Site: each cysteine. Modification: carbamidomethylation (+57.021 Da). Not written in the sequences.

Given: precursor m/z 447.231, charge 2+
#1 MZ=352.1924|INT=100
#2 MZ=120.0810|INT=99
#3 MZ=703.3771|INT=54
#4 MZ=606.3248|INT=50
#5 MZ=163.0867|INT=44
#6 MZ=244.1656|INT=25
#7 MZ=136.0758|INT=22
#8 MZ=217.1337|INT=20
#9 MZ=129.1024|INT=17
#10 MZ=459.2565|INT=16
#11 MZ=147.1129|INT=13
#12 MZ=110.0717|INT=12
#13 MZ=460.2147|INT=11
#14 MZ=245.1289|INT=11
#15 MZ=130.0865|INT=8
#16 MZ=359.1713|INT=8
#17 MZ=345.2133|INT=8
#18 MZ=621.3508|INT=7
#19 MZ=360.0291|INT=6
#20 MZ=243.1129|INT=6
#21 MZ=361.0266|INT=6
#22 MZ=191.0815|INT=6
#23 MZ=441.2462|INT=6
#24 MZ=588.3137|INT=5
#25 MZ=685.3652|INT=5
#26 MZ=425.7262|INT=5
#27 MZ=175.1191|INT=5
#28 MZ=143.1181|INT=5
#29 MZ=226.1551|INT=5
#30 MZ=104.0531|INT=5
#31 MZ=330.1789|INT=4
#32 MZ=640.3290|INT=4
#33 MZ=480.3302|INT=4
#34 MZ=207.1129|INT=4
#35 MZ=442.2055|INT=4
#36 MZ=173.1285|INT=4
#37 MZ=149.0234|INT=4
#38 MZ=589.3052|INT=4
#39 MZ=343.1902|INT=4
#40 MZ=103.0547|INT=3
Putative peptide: [+43.0058]-FPFNTPK
Match probability: 0.99
Mods: carbamylation on the N-terminus
Formula: C43H60N10O11
Calculated monoisotopic mass: 892.4443 Da
Explained intensity: 80%
Cleavages seen: 6 of 6
Protein match: Asparagine synthetase [glutamine-hydrolyzing] (ASNS, P08243)
Protein positions: 505-511
Neutral mass: 892.447 Da
Marked peaks: {"y1 +K": 147.1129, "y2 +P": 244.1656, "y3 +T": 345.2133, "y4 +N": 459.2565, "y5 +F": 606.3248, "y6 +P": 703.3771, "y6++": 352.1924, "b1 +[+43.0058]-F": 191.0815, "y1-H2O": 129.1024, "y1-NH3": 130.0865, "y2-H2O": 226.1551, "y4-H2O": 441.2462, "y5-H2O": 588.3137, "y6-H2O": 685.3652, "y6-H2O++": 343.1902, "a1": 163.0867, "PF-CO internal": 217.1337, "PF internal": 245.1289, "PFN internal": 359.1713, "imm. F": 120.0810}

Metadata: Organism(s): Homo sapiens. Peptides were generated by digestion with trypsin. Fragmentation = HCD.